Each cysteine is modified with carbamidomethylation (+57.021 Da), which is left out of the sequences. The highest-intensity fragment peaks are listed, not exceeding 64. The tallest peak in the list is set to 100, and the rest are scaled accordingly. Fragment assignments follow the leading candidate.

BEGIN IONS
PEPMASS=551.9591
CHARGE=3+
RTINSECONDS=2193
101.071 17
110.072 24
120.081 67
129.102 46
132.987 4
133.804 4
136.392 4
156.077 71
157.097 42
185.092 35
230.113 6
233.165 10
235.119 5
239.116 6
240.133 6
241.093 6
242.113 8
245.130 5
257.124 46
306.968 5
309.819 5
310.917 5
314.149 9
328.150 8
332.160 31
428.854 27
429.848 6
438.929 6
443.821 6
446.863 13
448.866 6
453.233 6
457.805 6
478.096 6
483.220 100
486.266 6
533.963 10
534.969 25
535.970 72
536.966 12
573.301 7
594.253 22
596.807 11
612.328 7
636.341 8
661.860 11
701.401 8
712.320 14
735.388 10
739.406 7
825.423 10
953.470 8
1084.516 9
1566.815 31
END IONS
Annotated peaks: [(156.08, "y1 +H"), (257.12, "y2 +T"), (483.22, "y4 +PE"), (242.11, "y4(2+)"), (712.32, "y6 +TQ"), (825.42, "y7 +L"), (953.47, "y8 +Q"), (661.86, "y11(2+) +LQK"), (735.39, "y12(2+) +F"), (1566.82, "y13 +P"), (185.09, "b2 +SP"), (332.16, "b3 +F"), (573.30, "b5 +LQ"), (701.40, "b6 +K"), (239.12, "y2-18"), (594.25, "y5-17"), (596.81, "y10-17(2+)"), (314.15, "b3-18"), (157.10, "a2"), (230.11, "internal-TQ"), (245.13, "internal-PF"), (328.15, "internal-PET"), (101.07, "imm. Q"), (110.07, "imm. H"), (120.08, "imm. F")]
Assignment: SPFLQKQLTQPETH (prob. 0.99)
Elemental formula: C74H116N20O23 | Calculated mass: 1652.8522 Da | Precursor neutral mass: 1652.855 Da

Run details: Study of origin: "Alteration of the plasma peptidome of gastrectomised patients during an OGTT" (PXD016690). Sample from Homo sapiens. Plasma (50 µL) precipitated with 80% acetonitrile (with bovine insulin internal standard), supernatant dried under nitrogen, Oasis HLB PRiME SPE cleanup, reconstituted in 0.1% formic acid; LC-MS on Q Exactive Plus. Experimental condition: material: blood plasma; extract: acetonitrile precipitation and HLB solid-phase extraction (peptides). There was no protease digestion in this experiment.